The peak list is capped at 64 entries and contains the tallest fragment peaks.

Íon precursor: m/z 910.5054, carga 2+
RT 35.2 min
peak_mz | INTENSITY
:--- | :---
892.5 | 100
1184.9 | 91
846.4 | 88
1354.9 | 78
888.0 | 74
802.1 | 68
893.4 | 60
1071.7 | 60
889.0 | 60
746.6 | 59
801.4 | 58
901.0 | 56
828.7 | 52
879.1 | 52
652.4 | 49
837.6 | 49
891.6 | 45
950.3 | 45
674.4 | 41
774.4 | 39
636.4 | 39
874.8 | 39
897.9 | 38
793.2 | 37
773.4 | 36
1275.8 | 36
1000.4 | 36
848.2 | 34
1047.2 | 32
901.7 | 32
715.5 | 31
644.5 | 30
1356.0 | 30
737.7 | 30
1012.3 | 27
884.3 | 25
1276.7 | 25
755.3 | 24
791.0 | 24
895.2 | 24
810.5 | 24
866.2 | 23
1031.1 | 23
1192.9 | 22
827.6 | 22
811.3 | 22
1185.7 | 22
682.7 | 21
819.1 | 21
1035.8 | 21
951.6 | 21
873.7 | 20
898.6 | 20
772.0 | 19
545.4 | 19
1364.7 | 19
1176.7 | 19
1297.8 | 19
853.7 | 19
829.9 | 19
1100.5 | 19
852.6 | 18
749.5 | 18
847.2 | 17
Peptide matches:
1. AEQHGIINELAVLERK (confidence 99%)
Chemical formula: C79H134N24O25; Calculated mass: 1818.9952 Da; Mass error: +0.6 ppm; Share of listed intensity explained: 30%; Protein match: Uncharacterized protein YfhH (yfhH, O31576); Protein positions: 27-42; Protein's organism: Bacillus subtilis; Order not shown by the fragments: A1-Q3, N8-E9, L13-K16
What each peak is: y4 (545.4), b6 (636.4), y5 (644.5), y6 (715.5), y13++ (746.6), b7 (749.5), y7 (828.7), y7 isotope (829.9), y15-H2O++ (866.2), precursor-H2O++ (901.7), y9 (1071.7), b11 (1176.7), y10 (1184.9), y10 isotope (1185.7), b12 (1275.8), b12 isotope (1276.7), y11 (1297.8), y12 (1354.9), y12 isotope (1356.0)

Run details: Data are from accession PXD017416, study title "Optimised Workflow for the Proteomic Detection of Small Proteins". Derived from Bacillus subtilis subsp. subtilis str. 168. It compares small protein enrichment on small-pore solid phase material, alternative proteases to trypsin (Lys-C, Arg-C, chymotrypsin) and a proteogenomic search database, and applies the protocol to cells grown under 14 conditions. Experimental condition: strain: 168 trp+; material: cells (intracellular proteins); extract: Lys-C digest; method: LTQ Orbitrap Elite, CID. Digestion: trypsin. Peptide fragmentation: CID. Fragments were measured at unit resolution, so match them within 0.5 m/z.